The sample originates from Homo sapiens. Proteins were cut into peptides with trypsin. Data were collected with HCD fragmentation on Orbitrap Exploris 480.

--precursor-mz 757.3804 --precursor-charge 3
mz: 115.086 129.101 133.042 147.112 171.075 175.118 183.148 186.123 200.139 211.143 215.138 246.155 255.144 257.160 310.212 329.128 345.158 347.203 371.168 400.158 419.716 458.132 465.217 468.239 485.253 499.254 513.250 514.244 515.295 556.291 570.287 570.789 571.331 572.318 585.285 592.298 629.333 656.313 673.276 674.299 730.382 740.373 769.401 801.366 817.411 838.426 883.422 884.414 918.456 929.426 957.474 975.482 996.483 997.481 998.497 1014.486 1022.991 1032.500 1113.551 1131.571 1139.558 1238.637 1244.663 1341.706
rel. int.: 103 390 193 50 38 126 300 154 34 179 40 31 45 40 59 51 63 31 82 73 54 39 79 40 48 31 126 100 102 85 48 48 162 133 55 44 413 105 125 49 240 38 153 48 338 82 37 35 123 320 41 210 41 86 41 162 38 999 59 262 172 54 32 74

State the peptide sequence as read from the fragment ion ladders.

Neutral mass 2269.119 Da (precursor m/z 757.3804, 3+).

From a start of water plus a proton (19.018), the y ions read from the C-terminal end:
y1 175.118: +156.100 = R
y2 246.155: +71.037 = A
y3 347.203: +101.048 = T
y5 515.295: +168.092 = a mass that would fit A + P
y6 572.318: +57.023 = G
y7 629.333: +57.015 = G
y8 730.382: +101.049 = T
y9 817.411: +87.029 = S
y10 918.456: +101.045 = T
y11 975.482: +57.026 = G
y12 1032.500: +57.018 = G
y13 1131.571: +99.071 = V
y14 1244.663: +113.092 = L/I
y15 1341.706: +97.043 = P
Step from the last y ion to MH+: 928.42 = a gap that this step does not resolve

b-ion ladder, read starting at the N-terminus, from a single proton (1.007):
b? 257.160: +256.153 = a mass that would fit K + Q
b? 585.285: +328.125 = a gap that this step does not resolve
b? 656.313: +71.028 = A
b? 769.401: +113.088 = L/I
b? 929.426: +160.025 = C(+57.02)
b? 1139.558: +210.132 = a mass that would fit L/I + P
b? 1238.637: +99.079 = V

Together the steps give <256.153><328.125>ALC[Carbamidomethyl]PLVGGTSTGG<168.092>TAR, with each open stretch written as its mass. L stands for leucine or isoleucine, which have the same mass.

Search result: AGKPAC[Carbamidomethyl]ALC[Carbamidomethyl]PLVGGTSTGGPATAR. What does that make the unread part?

256.153 Da is AGK, whose residues add up to 256.154.
328.125 Da is PAC[Carbamidomethyl], whose residues add up to 328.121.
168.092 Da is PA, whose residues add up to 168.090.
Total: 2269.131 Da calculated, 2269.119 Da from the precursor.

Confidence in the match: 0.99
Annotation:
133.042,imm C(cam)
175.118,y(1)
183.148,internal PL-CO
186.123,internal GK
211.143,internal PL
246.155,y(2)
257.160,b(3)
310.212,internal PLV
329.128,internal PAC[Carbamidomethyl]
345.158,internal C[Carbamidomethyl]AL
347.203,y(3)
465.217,b(9)^2
513.250,internal PAC[Carbamidomethyl]AL
515.295,y(5)
570.287,b(11)^2
570.789,b(11)^2+i
572.318,y(6)
585.285,b(6)
629.333,y(7)
656.313,b(7)
673.276,internal PAC[Carbamidomethyl]ALC[Carbamidomethyl]
730.382,y(8)
769.401,b(8)
817.411,y(9)
918.456,y(10)
929.426,b(9)
957.474,y(11)-H2O
975.482,y(11)
998.497,y(21)-H2O^2
1014.486,y(12)-H2O
1032.500,y(12)
1113.551,y(13)-H2O
1131.571,y(13)
1139.558,b(11)
1238.637,b(12)
1244.663,y(14)
1341.706,y(15)